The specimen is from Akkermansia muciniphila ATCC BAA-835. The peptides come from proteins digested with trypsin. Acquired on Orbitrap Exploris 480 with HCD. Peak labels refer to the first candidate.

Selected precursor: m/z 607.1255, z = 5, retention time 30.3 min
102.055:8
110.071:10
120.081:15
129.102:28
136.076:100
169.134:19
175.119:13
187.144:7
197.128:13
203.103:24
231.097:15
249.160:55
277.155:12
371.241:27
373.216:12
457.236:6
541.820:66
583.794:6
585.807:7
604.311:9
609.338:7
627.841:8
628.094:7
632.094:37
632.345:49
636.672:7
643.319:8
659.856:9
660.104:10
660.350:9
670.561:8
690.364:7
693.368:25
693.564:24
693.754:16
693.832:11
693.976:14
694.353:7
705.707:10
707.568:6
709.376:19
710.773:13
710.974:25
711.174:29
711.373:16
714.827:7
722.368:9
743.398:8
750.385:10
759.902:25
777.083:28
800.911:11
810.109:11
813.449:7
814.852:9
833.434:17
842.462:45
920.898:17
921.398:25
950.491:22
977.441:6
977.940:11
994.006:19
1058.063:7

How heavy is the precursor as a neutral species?
The expression (m/z − 1.00728) × 5 evaluates to 3030.591 Da.

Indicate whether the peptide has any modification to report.
No reportable modification.

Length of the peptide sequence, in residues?
26 amino acid residues.

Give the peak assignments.
175.119 → y1+ +R
373.216 → y3+ +PT
813.449 → y7+
541.820 → y9++ +LR
709.376 → y12++ +GYD
759.902 → y13++ +T
833.434 → y14++ +F
950.491 → y16++ +PH
994.006 → y17++ +S
1058.063 → y18++ +K
705.707 → y18+++
743.398 → y19+++ +L
777.083 → y20+++ +T
810.109 → y21+++ +V
842.462 → y22+++ +P
277.155 → b2+ +YL
249.160 → a2+
169.134 → internal PV-CO
197.128 → internal PV
203.103 → internal TE-CO
231.097 → internal TE
102.055 → imm E
110.071 → imm H
120.081 → imm F
136.076 → imm Y

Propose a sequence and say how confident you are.
- YLTEPVTLKSPHFTGYDLRPELTPTR, 99%

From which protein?
Glycosyl hydrolase family 98 putative carbohydrate-binding module domain-containing protein (Amuc_0026, B2UL84), residues 293 to 318.

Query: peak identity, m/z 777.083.
The signal at m/z 777.083 corresponds to y20+++, namely the last 20 residues (TLKSPHFTGYDLRPELTPTR), charge 3+.

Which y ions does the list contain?
y1, y3, y7, y9, y12, y13, y14, y16, y17, y18, y19, y20, y21 and y22.

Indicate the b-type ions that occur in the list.
b2.